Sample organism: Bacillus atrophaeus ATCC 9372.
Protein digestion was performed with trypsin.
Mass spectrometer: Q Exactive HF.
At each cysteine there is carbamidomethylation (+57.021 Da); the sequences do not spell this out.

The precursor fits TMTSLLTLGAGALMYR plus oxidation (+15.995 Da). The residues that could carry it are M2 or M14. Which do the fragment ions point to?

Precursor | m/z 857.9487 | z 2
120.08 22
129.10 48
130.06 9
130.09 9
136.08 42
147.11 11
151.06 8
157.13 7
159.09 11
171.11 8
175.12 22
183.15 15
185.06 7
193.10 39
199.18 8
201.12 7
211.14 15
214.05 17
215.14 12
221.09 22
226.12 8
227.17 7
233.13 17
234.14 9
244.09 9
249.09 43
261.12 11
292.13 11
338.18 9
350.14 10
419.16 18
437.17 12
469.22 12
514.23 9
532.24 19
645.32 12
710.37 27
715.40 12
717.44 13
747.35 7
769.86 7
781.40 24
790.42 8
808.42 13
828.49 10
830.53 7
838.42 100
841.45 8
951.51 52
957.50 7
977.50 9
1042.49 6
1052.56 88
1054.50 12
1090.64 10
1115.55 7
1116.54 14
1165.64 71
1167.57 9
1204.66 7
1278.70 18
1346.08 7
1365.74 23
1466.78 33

It is M2, and not M14, that fits y8 at 838.42, y10 at 1052.56 and y11 at 1165.64. With the modification at M2, the peptide reads TM(ox)TSLLTLGAGALMYR.

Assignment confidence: 99%
Identified fragments: 175.12 y1, 338.18 y2, 469.22 y3, 710.37 y6, 781.40 y7, 838.42 y8, 951.51 y9, 1052.56 y10, 1165.64 y11, 1278.70 y12, 1365.74 y13, 1466.78 y14, 249.09 b2, 350.14 b3, 437.17 b4, 419.16 b4-H2O, 532.24 b5-H2O, 645.32 b6-H2O, 171.11 int. LG, 199.18 int. LL-CO, 201.12 int. SL, 215.14 int. LT, 227.17 int. LL, 136.08 Imm-Y